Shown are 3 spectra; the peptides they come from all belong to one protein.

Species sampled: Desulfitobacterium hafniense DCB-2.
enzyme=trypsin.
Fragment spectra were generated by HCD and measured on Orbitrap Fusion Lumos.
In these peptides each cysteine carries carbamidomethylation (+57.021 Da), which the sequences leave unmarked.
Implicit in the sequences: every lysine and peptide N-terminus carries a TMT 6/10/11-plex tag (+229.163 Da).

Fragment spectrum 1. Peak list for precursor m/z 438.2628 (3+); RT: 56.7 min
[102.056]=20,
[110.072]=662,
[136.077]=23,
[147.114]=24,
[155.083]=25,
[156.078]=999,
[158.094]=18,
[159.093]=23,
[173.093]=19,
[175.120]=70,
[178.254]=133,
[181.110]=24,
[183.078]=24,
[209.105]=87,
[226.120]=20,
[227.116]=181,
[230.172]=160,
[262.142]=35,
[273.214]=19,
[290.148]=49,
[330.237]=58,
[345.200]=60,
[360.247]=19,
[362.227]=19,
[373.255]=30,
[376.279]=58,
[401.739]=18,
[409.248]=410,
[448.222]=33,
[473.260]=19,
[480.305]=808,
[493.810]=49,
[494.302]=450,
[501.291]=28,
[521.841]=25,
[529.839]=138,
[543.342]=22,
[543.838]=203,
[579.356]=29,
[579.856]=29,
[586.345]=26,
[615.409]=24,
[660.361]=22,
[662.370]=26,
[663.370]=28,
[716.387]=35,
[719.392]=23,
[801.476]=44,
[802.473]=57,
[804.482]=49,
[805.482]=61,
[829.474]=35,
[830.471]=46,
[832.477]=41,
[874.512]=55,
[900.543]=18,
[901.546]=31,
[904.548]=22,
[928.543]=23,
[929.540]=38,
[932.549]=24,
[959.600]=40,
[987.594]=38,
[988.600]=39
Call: DKDGIVAH
P(correct): 98%
What each peak is:
  110.072 immonium H
  156.078 y1
  209.105 y2-H2O
  227.116 y2
  230.172 intact tag
  345.200 b1
  409.248 b3²⁺
  494.302 b5²⁺
  543.838 b6²⁺
  579.356 b7²⁺
  579.856 b7²⁺+i
  874.512 b4
  959.600 a5
  987.594 b5
  988.600 b5+i

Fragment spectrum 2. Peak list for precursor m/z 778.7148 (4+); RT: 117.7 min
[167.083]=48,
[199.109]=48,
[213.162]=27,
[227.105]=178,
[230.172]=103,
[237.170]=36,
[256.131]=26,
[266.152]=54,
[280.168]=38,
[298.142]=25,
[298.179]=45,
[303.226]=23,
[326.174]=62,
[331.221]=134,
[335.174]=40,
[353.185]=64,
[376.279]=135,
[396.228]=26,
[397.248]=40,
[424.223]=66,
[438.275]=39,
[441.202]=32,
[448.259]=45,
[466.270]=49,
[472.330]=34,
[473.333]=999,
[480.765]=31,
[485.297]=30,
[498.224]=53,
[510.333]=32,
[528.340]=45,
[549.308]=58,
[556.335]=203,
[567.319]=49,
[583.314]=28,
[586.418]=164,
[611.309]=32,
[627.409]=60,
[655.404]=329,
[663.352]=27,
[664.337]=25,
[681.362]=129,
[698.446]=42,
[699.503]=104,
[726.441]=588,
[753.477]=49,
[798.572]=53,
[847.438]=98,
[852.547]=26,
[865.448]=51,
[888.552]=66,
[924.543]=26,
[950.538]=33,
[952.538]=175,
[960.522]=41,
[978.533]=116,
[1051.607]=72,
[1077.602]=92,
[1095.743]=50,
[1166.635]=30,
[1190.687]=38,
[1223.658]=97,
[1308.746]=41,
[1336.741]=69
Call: TPGAVAPEVN[Deamidated]GLPPASITNPSLVIIPK
P(correct): 99%
What each peak is:
  199.109 int. PE-CO
  213.162 int. LV
  227.105 int. PE
  230.172 intact tag
  237.170 y2²⁺
  256.131 int. PAS
  266.152 int. PPA
  280.168 int. PSL-H2O
  298.142 int. APE
  298.179 int. PSL
  303.226 a1
  326.174 int. PEV
  331.221 b1
  353.185 int. PPAS
  376.279 y1
  396.228 int. PGAVA
  397.248 int. PSLV
  441.202 int. PEVN[Deamidated]
  466.270 int. PPASI
  473.333 y2
  485.297 b3
  498.224 int. PEVN[Deamidated]G
  510.333 int. PSLVI
  528.340 a4
  556.335 b4
  567.319 int. PPASIT
  586.418 y3
  611.309 int. PEVN[Deamidated]GL
  627.409 a5
  655.404 b5
  698.446 a6
  699.503 y4
  726.441 b6
  798.572 y5
  888.552 y15²⁺
  924.543 a8
  952.538 b8
  1051.607 b9
  1095.743 y8
  1166.635 b10
  1223.658 b11
  1308.746 a12
  1336.741 b12

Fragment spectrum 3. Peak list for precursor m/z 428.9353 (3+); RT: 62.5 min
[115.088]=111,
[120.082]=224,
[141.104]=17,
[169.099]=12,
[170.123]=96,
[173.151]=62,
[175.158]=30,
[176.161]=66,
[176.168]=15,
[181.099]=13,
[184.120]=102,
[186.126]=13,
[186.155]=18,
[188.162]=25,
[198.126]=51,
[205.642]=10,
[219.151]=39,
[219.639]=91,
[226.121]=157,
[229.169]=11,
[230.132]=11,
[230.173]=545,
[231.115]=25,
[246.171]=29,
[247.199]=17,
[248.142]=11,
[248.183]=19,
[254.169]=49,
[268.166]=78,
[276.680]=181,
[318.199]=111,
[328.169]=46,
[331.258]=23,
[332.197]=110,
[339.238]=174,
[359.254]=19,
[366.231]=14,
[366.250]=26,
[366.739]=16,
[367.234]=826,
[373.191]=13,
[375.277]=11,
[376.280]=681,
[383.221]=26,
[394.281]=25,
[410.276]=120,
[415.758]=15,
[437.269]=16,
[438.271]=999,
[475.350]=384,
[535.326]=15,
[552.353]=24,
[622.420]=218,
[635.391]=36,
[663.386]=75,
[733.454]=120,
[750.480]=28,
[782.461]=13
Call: HAPQFVK
P(correct): 98%
What each peak is:
  120.082 immonium F
  141.104 int. AP-CO
  169.099 int. AP
  184.120 b1²⁺
  198.126 int. PQ-CO
  219.639 b2²⁺
  226.121 int. PQ
  230.173 intact tag
  268.166 b3²⁺
  332.197 b4²⁺
  339.238 a1
  359.254 y1-NH3
  367.234 b1
  373.191 int. PQF
  376.280 y1
  410.276 a2
  415.758 y5-NH3²⁺
  438.271 b2
  475.350 y2
  535.326 b3
  622.420 y3
  635.391 a4
  663.386 b4
  733.454 y4-NH3
  750.480 y4

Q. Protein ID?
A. 4Fe-4S ferredoxin iron-sulfur binding domain protein (Dhaf_3360, B8G2M8).

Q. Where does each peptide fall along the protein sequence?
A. DKDGIVAH (122-129), HAPQFVK (147-153), TPGAVAPEVNGLPPASITNPSLVIIPK (197-223).

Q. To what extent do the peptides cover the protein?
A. That is 42 of 224 residues, so 19%.